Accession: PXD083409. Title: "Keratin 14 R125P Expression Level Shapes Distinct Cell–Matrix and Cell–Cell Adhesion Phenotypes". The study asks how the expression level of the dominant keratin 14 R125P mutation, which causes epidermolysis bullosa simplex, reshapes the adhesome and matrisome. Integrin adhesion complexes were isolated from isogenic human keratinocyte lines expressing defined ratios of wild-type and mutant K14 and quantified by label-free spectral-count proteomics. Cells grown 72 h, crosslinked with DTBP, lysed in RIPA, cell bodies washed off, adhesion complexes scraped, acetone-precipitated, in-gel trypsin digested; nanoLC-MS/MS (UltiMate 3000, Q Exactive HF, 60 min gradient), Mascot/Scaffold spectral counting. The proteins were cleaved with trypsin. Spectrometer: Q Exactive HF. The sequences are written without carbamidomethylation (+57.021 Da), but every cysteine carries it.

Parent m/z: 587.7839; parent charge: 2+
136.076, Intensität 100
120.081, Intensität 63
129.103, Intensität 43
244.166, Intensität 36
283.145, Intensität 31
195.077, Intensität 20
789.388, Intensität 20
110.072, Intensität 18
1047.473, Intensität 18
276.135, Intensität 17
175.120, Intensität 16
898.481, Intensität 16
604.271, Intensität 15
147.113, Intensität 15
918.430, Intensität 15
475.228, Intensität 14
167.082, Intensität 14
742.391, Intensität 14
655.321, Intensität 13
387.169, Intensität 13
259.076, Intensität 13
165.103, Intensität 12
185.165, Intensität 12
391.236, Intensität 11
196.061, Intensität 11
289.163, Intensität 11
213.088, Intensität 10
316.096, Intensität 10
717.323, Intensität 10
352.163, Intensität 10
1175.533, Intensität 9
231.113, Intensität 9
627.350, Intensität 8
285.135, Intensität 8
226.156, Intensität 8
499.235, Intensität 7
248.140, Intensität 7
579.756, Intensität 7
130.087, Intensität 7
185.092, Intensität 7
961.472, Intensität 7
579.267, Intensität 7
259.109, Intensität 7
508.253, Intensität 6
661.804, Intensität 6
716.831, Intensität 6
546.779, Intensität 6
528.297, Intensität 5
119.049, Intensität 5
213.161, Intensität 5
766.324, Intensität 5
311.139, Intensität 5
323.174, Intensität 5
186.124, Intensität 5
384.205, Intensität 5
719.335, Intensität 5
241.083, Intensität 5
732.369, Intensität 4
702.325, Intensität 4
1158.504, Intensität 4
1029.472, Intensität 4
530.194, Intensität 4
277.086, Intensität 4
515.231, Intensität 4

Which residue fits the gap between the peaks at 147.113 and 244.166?
The interval measures 97.053 and matches proline (P), residue mass 97.053.

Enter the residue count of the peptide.
10 residues in total.

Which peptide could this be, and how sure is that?
* EM[Oxidation]GVDVHFPK, probability 0.99

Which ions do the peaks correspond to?
147.113 y1 +K; 244.166 y2 +P; 391.236 y3 +F; 528.297 y4 +H; 742.391 y6 +DV; 898.481 y8 +GV; 277.086 b2 +EM[Oxidation]; 129.103 y1-H2O; 130.087 y1-NH3; 226.156 y2-H2O; 213.088 b2-CH4SO; 259.076 b2-H2O; 316.096 b3-H2O; 530.194 b5-H2O; 766.324 b7-H2O; 579.267 precursor-NH3++; 352.163 internal DVH; 384.205 internal VHF; 499.235 internal DVHF; 110.072 immonium H; 120.081 immonium F

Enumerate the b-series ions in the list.
b2.

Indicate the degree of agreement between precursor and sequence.
m/z (calc) = 587.7817; error = +3.7 ppm.